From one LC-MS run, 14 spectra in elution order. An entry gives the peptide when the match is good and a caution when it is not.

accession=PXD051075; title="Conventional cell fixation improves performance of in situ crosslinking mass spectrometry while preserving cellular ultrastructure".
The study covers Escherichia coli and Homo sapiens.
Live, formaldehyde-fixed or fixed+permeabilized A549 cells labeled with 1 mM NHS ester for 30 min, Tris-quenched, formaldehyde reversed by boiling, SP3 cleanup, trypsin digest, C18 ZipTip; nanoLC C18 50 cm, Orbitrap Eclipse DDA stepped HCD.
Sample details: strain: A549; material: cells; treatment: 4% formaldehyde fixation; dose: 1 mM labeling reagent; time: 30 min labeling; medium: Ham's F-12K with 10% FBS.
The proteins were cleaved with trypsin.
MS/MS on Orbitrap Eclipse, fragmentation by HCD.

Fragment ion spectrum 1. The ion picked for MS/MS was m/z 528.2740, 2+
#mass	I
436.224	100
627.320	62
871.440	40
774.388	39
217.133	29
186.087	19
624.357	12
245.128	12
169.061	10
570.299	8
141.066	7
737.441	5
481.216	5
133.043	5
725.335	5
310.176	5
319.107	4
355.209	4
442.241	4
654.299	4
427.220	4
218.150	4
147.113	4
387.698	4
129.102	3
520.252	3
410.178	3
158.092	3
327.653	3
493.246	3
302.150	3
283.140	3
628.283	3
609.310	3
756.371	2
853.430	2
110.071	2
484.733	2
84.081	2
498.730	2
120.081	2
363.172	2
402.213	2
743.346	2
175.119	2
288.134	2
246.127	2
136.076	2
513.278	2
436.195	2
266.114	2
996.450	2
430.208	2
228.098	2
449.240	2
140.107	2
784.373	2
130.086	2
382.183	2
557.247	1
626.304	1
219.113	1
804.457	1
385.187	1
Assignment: TGC[Carbamidomethyl]IGAK[Propionyl]HR
Confidence: 0.35
Interpreted peaks: y1 at 175.12; y5 at 624.36; y6 at 737.44; y7^2 at 449.24; b3 at 319.11; y1-NH3 at 158.09; b2-H2O at 141.07; imm. H at 110.07; imm. C(cam) at 133.04

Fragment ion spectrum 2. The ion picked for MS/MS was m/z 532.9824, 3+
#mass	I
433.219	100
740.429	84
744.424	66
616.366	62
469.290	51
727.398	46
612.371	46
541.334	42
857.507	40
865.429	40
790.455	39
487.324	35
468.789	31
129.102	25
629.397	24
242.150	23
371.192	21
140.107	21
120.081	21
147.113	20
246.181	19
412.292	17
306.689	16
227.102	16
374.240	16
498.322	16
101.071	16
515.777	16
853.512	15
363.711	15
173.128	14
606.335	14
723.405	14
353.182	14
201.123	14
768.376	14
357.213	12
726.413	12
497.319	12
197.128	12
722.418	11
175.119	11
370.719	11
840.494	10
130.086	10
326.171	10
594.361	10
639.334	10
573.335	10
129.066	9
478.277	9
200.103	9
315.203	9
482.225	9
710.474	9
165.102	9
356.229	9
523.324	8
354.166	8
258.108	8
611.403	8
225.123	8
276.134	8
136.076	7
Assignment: KK[Propionyl]VEAQLQELQVK
Confidence: 0.65
Lower-ranked matches: K[Propionyl]KVEAQLQELQVK, probability 0.25
Species: Homo sapiens
Interpreted peaks under the best match: y1 at 147.11; y2 at 246.18; y3 at 374.24; y4 at 487.32; y5 at 616.37; y6 at 744.42; y7 at 857.51; b3 at 412.29; b4 at 541.33; b5 at 612.37; b5^2 at 306.69; b6 at 740.43; b6^2 at 370.72; b7 at 853.51; y1-H2O at 129.10; y1-NH3 at 130.09; y3-H2O at 356.23; y3-NH3 at 357.21; y6-H2O at 726.41; y6-NH3 at 727.40; y6-H2O^2 at 363.71; b4-H2O at 523.32; b5-H2O at 594.36; b6-H2O at 722.42; b6-NH3 at 723.41; int. AQ at 200.10; int. QL at 242.15; int. QE at 258.11; int. LQE-H2O at 353.18; int. LQE at 371.19; imm. Q at 101.07

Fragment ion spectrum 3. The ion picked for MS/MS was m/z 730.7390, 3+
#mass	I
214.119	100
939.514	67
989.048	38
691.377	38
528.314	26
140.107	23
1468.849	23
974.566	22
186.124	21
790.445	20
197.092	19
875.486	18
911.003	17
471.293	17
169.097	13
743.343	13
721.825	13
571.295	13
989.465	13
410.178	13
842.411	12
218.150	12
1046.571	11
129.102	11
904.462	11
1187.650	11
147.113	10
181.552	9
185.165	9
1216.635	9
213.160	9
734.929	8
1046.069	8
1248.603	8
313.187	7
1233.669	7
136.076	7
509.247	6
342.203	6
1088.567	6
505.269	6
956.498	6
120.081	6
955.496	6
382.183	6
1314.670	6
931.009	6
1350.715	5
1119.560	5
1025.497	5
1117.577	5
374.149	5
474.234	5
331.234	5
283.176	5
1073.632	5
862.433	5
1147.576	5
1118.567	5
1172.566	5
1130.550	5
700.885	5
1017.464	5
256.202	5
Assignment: VNVGAGSHPNK[Propionyl]VK[Propionyl]VYGPGVAK
Confidence: 0.75
Interpreted peaks: y1 at 147.11; y2 at 218.15; y5 at 471.29; y6 at 528.31; y7 at 691.38; y8 at 790.45; y9 at 974.57; y10 at 1073.63; y13 at 1468.85; y13^2 at 734.93; y16^2 at 875.49; y17^2 at 911.00; y18^2 at 939.51; y19^2 at 989.05; y20^2 at 1046.07; b2 at 214.12; b3 at 313.19; b11 at 1117.58; b12 at 1216.64; b13^2 at 700.89; y1-H2O at 129.10; y18-NH3^2 at 931.01; b2-NH3 at 197.09; a2 at 186.12; imm. Y at 136.08; y20^2 13C at 1046.57

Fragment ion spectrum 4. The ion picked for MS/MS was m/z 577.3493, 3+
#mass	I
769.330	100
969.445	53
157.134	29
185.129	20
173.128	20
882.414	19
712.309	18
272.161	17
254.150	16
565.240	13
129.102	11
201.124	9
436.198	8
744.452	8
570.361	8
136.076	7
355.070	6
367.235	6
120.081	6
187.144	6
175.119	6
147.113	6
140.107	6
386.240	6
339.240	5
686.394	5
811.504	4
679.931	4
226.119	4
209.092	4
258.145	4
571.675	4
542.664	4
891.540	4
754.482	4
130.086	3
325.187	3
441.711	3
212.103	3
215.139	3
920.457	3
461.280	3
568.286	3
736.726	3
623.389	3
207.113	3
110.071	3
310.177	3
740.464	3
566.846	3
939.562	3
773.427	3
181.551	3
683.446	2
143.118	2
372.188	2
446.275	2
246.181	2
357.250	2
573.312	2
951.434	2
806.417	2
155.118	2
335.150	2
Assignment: NKELIGK[Propionyl]HAIPNLVK
Confidence: 0.40
Interpreted peaks: y1 at 147.11; y2 at 246.18; y5 at 570.36; y6 at 683.45; y7 at 754.48; y8 at 891.54; y8^2 at 446.28; y10^2 at 566.85; y11^2 at 623.39; y12^2 at 679.93; y13^2 at 744.45; b3 at 372.19; b12^2 at 686.39; y1-H2O at 129.10; y1-NH3 at 130.09; b2-NH3 at 226.12; precursor-NH3^3 at 571.68; imm. H at 110.07

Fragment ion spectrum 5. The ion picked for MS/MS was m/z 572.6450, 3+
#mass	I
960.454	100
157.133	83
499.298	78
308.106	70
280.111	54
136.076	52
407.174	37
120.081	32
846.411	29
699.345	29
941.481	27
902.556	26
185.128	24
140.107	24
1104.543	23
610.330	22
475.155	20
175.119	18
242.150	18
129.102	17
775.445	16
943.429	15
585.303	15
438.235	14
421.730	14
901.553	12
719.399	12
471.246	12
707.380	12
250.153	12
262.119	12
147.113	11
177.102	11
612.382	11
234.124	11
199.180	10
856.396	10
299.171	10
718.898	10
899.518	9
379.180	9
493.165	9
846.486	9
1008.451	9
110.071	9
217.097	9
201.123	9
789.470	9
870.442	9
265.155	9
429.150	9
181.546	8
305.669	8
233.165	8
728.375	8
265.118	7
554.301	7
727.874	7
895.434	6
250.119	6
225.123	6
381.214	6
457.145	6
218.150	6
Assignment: K[Propionyl]GRPDPYAYIPLNR
Confidence: 0.80
Lower-ranked matches: [Propionyl]-KGRPDPYAYIPLNR, probability 0.05
Species: Homo sapiens
Interpreted peaks under the best match: y1 at 175.12; y4 at 499.30; y4^2 at 250.15; y5 at 612.38; y6 at 775.45; y7 at 846.49; b2 at 242.15; b5 at 610.33; b5^2 at 305.67; b6 at 707.38; b7 at 870.44; b8 at 941.48; b8^2 at 471.25; b9 at 1104.54; b2-NH3 at 225.12; a1 at 157.13; imm. Y at 136.08

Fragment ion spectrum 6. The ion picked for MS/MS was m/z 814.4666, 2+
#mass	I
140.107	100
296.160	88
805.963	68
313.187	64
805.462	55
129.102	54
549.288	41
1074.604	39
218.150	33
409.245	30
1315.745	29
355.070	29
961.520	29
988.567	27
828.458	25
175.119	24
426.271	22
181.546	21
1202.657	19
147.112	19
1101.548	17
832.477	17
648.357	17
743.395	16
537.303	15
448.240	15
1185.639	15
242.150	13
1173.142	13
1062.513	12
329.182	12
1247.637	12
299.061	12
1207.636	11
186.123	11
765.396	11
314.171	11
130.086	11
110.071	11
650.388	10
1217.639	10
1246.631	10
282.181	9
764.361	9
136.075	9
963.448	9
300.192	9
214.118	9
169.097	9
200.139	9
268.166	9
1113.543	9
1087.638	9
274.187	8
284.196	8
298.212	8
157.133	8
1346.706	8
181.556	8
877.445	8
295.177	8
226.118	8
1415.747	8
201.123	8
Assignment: QK[Propionyl]LQLEK[Propionyl]VTTEAK
Confidence: 0.90
Bonds covered: 10 of 12
Interpreted peaks: y1 at 147.11; y2 at 218.15; y4 at 448.24; y5 at 549.29; y6 at 648.36; y7 at 832.48; y8 at 961.52; y9 at 1074.60; y10 at 1202.66; y11 at 1315.75; b2 at 313.19; b3 at 426.27; y1-H2O at 129.10; y1-NH3 at 130.09; y2-H2O at 200.14; y2-NH3 at 201.12; y3-H2O at 329.18; y10-NH3 at 1185.64; b2-H2O at 295.18; b2-NH3 at 296.16; b3-NH3 at 409.25; b4-NH3 at 537.30; b5-NH3 at 650.39; precursor-H2O^2 at 805.46; int. LQ at 242.15; int. K[Propionyl]V at 284.20; int. K[Propionyl]L at 298.21; int. EK[Propionyl] at 314.17; precursor-H2O^2 13C at 805.96

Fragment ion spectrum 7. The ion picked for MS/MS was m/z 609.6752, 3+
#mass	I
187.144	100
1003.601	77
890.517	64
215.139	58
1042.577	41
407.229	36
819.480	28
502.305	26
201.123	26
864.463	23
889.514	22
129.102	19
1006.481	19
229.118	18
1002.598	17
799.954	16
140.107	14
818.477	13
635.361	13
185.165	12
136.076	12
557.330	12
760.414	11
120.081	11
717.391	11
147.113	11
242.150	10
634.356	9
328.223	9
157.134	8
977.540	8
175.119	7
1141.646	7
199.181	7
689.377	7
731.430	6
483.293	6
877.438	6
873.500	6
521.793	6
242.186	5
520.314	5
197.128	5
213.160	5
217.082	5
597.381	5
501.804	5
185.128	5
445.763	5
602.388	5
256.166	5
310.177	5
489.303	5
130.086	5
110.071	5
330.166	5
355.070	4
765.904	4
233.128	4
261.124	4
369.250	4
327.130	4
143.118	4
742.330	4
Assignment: VESEIKVPDVELK[Propionyl]SAK
Confidence: 0.80
Interpreted peaks: y1 at 147.11; y4 at 489.30; y5 at 602.39; y6 at 731.43; y9 at 1042.58; y9^2 at 521.79; y10 at 1141.65; y14^2 at 799.95; b2 at 229.12; y1-H2O at 129.10; y1-NH3 at 130.09; a2 at 201.12

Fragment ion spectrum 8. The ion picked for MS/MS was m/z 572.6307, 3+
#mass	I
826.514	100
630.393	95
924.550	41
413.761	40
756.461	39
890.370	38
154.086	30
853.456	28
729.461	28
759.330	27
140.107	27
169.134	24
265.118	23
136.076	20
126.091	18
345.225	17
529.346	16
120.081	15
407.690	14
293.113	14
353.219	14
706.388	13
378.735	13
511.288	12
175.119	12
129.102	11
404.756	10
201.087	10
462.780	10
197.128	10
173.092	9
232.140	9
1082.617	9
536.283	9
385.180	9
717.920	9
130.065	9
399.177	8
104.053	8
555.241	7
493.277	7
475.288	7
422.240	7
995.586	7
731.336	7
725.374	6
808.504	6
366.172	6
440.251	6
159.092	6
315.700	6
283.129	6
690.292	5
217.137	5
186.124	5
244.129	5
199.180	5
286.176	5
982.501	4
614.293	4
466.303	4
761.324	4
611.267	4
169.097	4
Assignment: AEDKEWMPVTK[Propionyl]LGR
Confidence: 0.90
Bonds covered: 9 of 13
Species: Homo sapiens
Interpreted peaks: y1 at 175.12; y2 at 232.14; y3 at 345.23; y4 at 529.35; y5 at 630.39; y5^2 at 315.70; y6 at 729.46; y7 at 826.51; y7^2 at 413.76; b2 at 201.09; b6 at 759.33; b7 at 890.37; y7-H2O at 808.50; y7-H2O^2 at 404.76; b5-H2O at 555.24; a2 at 173.09; a6 at 731.34; int. PV-CO at 169.13; int. PV at 197.13; int. DK at 244.13; int. TK[Propionyl] at 286.18; imm. M at 104.05; imm. W at 159.09

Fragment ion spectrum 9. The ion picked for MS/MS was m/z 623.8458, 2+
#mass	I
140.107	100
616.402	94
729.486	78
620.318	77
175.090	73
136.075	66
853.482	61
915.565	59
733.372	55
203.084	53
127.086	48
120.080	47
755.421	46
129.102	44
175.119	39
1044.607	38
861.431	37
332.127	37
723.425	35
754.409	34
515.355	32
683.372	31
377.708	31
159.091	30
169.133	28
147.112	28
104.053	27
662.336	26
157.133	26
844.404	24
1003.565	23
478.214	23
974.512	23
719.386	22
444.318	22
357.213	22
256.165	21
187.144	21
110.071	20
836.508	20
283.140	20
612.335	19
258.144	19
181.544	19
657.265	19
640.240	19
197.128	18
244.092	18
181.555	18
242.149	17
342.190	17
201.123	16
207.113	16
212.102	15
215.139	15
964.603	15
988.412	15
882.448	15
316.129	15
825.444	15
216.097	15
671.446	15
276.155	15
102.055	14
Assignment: AMEWITAK[Propionyl]LK
Confidence: 0.90
Bonds covered: 7 of 9
Species: Homo sapiens
Interpreted peaks: y1 at 147.11; y3 at 444.32; y4 at 515.36; y5 at 616.40; y6 at 729.49; y7 at 915.57; y8 at 1044.61; b2 at 203.08; b3 at 332.13; y1-H2O at 129.10; a2 at 175.09; int. TAK[Propionyl] at 357.21; imm. E at 102.06; imm. M at 104.05; imm. W at 159.09

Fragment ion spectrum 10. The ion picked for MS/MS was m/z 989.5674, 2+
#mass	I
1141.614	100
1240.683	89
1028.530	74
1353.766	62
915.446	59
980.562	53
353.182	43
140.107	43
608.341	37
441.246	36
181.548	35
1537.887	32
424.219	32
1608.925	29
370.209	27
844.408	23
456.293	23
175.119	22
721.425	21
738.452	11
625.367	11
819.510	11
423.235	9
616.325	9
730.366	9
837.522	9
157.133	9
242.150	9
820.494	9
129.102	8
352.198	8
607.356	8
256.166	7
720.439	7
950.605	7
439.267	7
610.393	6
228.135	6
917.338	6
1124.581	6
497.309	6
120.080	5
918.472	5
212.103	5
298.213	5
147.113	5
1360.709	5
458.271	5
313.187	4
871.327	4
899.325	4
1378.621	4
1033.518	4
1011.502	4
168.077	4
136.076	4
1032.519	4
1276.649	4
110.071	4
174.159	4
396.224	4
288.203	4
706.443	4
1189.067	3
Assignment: QGK[Propionyl]AK[Propionyl]LVILANNC[Carbamidomethyl]PALR
Confidence: 0.90
Bonds covered: 13 of 16
Species: Homo sapiens
Interpreted peaks: y1 at 175.12; y2 at 288.20; y4 at 456.29; y5 at 616.33; y6 at 730.37; y7 at 844.41; y8 at 915.45; y9 at 1028.53; y10 at 1141.61; y11 at 1240.68; y12 at 1353.77; y13 at 1537.89; y14 at 1608.93; b3 at 370.21; b4 at 441.25; b5 at 625.37; b6 at 738.45; b7 at 837.52; b8 at 950.61; y4-NH3 at 439.27; y9-NH3 at 1011.50; y10-NH3 at 1124.58; b2-H2O at 168.08; b3-H2O at 352.20; b3-NH3 at 353.18; b4-H2O at 423.24; b4-NH3 at 424.22; b5-H2O at 607.36; b5-NH3 at 608.34; b6-H2O at 720.44; b6-NH3 at 721.43; b7-H2O at 819.51; b7-NH3 at 820.49; precursor-H2O^2 at 980.56; int. GK[Propionyl] at 242.15; int. K[Propionyl]A at 256.17; int. K[Propionyl]L at 298.21; int. GK[Propionyl]A at 313.19; int. GK[Propionyl]AK[Propionyl] at 497.31

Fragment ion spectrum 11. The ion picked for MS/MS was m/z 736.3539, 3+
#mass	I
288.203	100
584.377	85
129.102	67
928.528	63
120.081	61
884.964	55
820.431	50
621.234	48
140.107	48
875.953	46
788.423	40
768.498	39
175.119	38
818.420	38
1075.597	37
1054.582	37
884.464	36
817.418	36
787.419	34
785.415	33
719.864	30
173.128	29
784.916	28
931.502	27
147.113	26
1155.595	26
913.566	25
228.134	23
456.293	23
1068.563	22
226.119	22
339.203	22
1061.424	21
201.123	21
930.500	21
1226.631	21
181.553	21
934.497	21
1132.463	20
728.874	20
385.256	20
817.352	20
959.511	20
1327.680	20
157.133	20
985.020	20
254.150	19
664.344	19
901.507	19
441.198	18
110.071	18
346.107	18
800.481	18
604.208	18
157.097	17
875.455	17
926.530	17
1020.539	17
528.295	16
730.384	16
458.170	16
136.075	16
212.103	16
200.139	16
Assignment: NPMDYPVEDAFC[Carbamidomethyl]K[Propionyl]PQLVK
Confidence: 0.90
Bonds covered: 10 of 17
Species: Homo sapiens
Interpreted peaks: y1 at 147.11; y5 at 584.38; y6 at 768.50; y7 at 928.53; y8 at 1075.60; y14^2 at 875.46; b2 at 212.10; b4 at 458.17; b5 at 621.23; b7 at 817.35; b9 at 1061.42; b10 at 1132.46; y1-H2O at 129.10; y13-H2O^2 at 784.92; b5-NH3 at 604.21; int. PQL at 339.20; int. PVED at 441.20; imm. F at 120.08; imm. Y at 136.08; y13-H2O^2 13C at 785.42

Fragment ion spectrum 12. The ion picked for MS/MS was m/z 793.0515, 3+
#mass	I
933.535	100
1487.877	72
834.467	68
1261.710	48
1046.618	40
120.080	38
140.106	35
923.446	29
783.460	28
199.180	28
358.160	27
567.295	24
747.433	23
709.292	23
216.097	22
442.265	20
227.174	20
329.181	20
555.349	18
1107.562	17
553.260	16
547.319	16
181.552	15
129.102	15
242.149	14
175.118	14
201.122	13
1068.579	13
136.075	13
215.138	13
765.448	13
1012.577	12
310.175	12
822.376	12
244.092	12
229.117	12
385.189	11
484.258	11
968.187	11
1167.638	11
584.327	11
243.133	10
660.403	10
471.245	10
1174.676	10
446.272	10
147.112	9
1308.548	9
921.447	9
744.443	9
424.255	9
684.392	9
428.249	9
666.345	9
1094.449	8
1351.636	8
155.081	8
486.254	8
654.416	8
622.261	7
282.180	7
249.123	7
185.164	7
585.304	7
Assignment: LEDLLQDAQDEK[Propionyl]EQLNEYK
Confidence: 0.90
Bonds covered: 11 of 18
Species: Homo sapiens
Interpreted peaks: y1 at 147.11; y2 at 310.18; y4 at 553.26; y5 at 666.35; y7 at 923.45; y8 at 1107.56; y10 at 1351.64; b2 at 243.13; b3 at 358.16; b4 at 471.25; b5 at 584.33; y1-H2O at 129.10; a2 at 215.14; imm. Y at 136.08

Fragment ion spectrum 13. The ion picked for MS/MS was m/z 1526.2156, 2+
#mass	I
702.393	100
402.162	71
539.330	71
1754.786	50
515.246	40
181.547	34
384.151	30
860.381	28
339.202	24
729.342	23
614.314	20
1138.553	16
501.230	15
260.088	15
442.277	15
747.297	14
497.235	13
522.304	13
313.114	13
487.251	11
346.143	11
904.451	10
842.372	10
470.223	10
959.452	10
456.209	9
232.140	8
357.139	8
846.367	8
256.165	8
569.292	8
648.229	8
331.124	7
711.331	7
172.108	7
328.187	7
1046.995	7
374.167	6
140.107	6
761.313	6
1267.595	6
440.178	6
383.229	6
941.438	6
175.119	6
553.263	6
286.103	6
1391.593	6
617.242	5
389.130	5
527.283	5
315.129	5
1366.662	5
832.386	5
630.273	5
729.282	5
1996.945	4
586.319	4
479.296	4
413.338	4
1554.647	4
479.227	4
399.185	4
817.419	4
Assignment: SGDAAIVDMVPGK[Propionyl]PMC[Carbamidomethyl]VESFSDYPPLGR
Confidence: 0.90
Bonds covered: 19 of 27
Interpreted peaks: y1 at 175.12; y2 at 232.14; y4 at 442.28; y5 at 539.33; y6 at 702.39; y7 at 817.42; y8 at 904.45; y10 at 1138.55; y11 at 1267.60; y12 at 1366.66; y15 at 1754.79; y18^2 at 1047.00; b3 at 260.09; b4 at 331.12; b5 at 402.16; b6 at 515.25; b7 at 614.31; b8 at 729.34; b9 at 860.38; b10 at 959.45; y5-NH3 at 522.30; b4-H2O at 313.11; b5-H2O at 384.15; b6-H2O at 497.24; b8-H2O at 711.33; b9-H2O at 842.37; b10-H2O at 941.44; a5 at 374.17; a6 at 487.25; a7 at 586.32; a9 at 832.39; int. AAI at 256.17; int. GDAA at 315.13; int. IVD at 328.19; int. PGK[Propionyl] at 339.20; int. VDM at 346.14; int. PMC[Carbamidomethyl] at 389.13; int. PMC[Carbamidomethyl]VE at 617.24

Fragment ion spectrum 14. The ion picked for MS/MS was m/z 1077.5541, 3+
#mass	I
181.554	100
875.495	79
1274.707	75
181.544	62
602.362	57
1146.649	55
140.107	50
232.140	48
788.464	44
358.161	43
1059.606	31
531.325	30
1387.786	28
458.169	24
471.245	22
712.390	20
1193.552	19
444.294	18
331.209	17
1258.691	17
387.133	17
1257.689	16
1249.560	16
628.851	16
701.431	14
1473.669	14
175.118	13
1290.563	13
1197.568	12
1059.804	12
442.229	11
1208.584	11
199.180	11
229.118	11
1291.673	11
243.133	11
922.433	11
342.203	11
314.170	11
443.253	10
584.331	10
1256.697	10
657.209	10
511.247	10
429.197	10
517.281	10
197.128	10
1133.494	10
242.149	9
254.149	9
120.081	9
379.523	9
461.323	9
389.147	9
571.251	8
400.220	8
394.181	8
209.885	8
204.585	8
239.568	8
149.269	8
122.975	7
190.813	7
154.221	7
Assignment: LEDLLQDSMDEK[Propionyl]EQLIQSK[Propionyl]SSVASLVGR
Confidence: 0.90
Bonds covered: 18 of 27
Species: Homo sapiens
Interpreted peaks: y1 at 175.12; y2 at 232.14; y3 at 331.21; y4 at 444.29; y5 at 531.33; y6 at 602.36; y7 at 701.43; y8 at 788.46; y9 at 875.50; y11 at 1146.65; y12 at 1274.71; y13 at 1387.79; b2 at 243.13; b3 at 358.16; b4 at 471.25; b5 at 584.33; b6 at 712.39; b12 at 1473.67; b15^2 at 922.43; y12-H2O at 1256.70; y12-NH3 at 1257.69; y12-H2O^2 at 628.85; a4 at 443.25; int. DL at 229.12; int. LQ at 242.15; int. EK[Propionyl] at 314.17; int. DLL at 342.20; int. QSK[Propionyl] at 400.22; int. DEK[Propionyl] at 429.20; int. K[Propionyl]EQ at 442.23; y12-NH3 13C at 1258.69